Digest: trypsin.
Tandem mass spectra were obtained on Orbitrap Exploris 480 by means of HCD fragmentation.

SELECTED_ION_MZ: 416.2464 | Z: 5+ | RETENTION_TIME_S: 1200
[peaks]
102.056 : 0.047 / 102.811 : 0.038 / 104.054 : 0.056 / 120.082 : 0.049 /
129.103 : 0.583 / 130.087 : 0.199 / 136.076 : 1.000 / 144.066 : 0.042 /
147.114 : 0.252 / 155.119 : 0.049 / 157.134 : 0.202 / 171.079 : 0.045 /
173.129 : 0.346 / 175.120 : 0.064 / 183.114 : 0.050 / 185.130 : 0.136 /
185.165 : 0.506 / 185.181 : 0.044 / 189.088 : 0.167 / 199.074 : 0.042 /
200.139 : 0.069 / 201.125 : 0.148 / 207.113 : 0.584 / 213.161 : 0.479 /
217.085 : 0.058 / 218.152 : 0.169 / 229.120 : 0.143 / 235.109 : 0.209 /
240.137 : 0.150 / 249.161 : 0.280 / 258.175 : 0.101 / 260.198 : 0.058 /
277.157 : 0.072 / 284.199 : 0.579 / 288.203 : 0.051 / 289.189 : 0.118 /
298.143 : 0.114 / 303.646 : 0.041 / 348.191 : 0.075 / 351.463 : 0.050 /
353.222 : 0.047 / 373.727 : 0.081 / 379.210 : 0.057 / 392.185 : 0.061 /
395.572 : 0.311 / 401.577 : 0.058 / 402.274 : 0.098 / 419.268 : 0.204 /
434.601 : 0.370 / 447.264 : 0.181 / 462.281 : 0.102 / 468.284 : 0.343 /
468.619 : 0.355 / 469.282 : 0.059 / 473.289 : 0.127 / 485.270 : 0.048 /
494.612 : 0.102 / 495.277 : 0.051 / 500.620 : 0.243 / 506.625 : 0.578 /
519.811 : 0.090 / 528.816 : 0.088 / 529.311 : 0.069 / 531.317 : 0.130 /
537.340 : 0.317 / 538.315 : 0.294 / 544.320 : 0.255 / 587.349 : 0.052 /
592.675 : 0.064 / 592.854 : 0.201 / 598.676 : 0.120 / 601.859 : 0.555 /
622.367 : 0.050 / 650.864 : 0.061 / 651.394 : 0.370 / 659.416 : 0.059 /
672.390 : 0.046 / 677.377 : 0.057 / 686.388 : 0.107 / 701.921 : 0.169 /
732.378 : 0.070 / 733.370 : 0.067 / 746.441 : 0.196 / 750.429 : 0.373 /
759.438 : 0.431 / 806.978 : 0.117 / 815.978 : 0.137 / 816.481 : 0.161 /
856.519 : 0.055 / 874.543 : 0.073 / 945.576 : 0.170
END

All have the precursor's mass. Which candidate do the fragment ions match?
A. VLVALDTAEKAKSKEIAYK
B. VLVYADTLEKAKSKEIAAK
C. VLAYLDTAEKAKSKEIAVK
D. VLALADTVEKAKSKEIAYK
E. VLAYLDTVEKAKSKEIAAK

E, which is VLAYLDTVEKAKSKEIAAK. Compare the matched b and y ions: 2 for A, 15 for B, 13 for C, 4 for D and 26 for E.

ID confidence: 99%
Annotated peaks: 147.114 -> y_1 | 218.152 -> y_2 | 289.189 -> y_3 | 402.274 -> y_4 | 531.317 -> y_5 | 659.416 -> y_6 | 746.441 -> y_7 | 373.727 -> y_7^2 | 874.543 -> y_8 | 945.576 -> y_9 | 473.289 -> y_9^2 | 537.340 -> y_10^2 | 601.859 -> y_11^2 | 401.577 -> y_11^3 | 651.394 -> y_12^2 | 434.601 -> y_12^3 | 701.921 -> y_13^2 | 468.284 -> y_13^3 | 759.438 -> y_14^2 | 506.625 -> y_14^3 | 815.978 -> y_15^2 | 544.320 -> y_15^3 | 598.676 -> y_16^3 | 213.161 -> b_2 | 284.199 -> b_3 | 447.264 -> b_4 | 129.103 -> y_1-H2O | 130.087 -> y_1-NH3 | 200.139 -> y_2-H2O | 201.125 -> y_2-NH3 | 592.854 -> y_11-H2O^2 | 750.429 -> y_14-H2O^2 | 806.978 -> y_15-H2O^2 | 185.165 -> a_2 | 419.268 -> a_4 | 157.134 -> internal LA-CO | 185.130 -> internal LA | 189.088 -> internal DT-CO | 199.074 -> internal DT-H2O | 207.113 -> internal AY-CO | 217.085 -> internal DT | 229.120 -> internal LD | 235.109 -> internal AY | 249.161 -> internal YL-CO | 277.157 -> internal YL | 348.191 -> internal LAY | 392.185 -> internal YLD | 102.056 -> imm(E) | 136.076 -> imm(Y) | 468.619 -> y_13^3 M+1 | 816.481 -> y_15^2 M+1